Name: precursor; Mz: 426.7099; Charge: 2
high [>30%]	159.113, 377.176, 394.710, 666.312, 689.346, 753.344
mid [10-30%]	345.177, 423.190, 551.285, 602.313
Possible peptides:
1) VSDKM(+15.99)EK (high, 99%)
Chemical formula: C34H61N9O14S
Error: -0.7 ppm
Intensity explained: 100%
Cleavages seen: 4 of 6
Protein: Small ribosomal subunit protein uS17 (rpsQ, P0AG65)
Taxon: Escherichia coli
Residues the ladder does not order: M5-K7
Peak annotations: 159.113 is a2 | 345.177 is y6-CH4SO++ | 377.176 is y6++ | 394.710 is precursor-CH4SO++ | 423.190 is y3 | 551.285 is y4 | 602.313 is y5-CH4SO | 666.312 is y5 | 689.346 is y6-CH4SO | 753.344 is y6

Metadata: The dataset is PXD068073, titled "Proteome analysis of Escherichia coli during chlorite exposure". The sample under study is from Escherichia coli. Proteins were cut into peptides with trypsin. Instrument | Orbitrap Astral.